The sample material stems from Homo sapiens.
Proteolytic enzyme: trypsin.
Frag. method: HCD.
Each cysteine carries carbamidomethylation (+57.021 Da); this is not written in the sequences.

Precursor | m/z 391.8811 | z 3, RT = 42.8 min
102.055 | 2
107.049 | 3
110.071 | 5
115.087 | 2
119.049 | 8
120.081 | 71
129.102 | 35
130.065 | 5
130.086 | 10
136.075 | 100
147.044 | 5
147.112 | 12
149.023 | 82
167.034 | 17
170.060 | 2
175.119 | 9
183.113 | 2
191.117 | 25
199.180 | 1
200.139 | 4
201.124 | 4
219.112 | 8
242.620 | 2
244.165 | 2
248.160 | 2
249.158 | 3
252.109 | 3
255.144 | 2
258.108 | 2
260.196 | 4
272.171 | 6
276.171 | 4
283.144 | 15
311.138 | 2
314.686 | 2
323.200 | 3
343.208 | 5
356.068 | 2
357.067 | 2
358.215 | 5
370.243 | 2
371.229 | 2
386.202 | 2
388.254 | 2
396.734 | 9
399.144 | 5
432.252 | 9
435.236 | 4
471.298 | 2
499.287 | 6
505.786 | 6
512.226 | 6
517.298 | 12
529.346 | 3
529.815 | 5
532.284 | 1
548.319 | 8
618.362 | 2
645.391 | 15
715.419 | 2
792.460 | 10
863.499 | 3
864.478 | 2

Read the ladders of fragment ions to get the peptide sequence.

Precursor: m/z 391.8811; charge: 3+; neutral mass: 1172.621 Da.

y ladder (C-terminus first), start = water + proton (19.018):
y1 147.112: +128.094 = K
y2 260.196: +113.084 = L/I
y3 388.254: +128.058 = Q
y4 517.298: +129.044 = E
y5 645.391: +128.093 = K
y6 792.460: +147.069 = F
y7 863.499: +71.039 = A
Taking the last y ion from MH+ leaves 310.13 = a gap consistent with F + Y

So far the sequence reads (310.13 Da)AFKEQLK, with masses in place of the unread parts. I and L are not distinguished.

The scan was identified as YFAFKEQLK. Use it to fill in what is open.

310.13: YF, 310.132 by calculation
Calculated mass 1172.623 Da; observed 1172.621 Da.

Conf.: 99%
Annotated peaks:
E immonium	102.055
F immonium	120.081
y1-H2O	129.102
y1-NH3	130.086
Y immonium	136.075
y1	147.112
internal-FA-CO	191.117
internal-FA	219.112
internal-EQ	258.108
y2	260.196
internal-FK	276.171
a2	283.144
b2	311.138
y5-NH3^2	314.686
y5^2	323.200
y3-H2O	370.243
y3-NH3	371.229
p-NH3^3	386.202
y3	388.254
y6^2	396.734
y7^2	432.252
y4-H2O	499.287
y8^2	505.786
y4	517.298
y5	645.391
y6	792.460
y7	863.499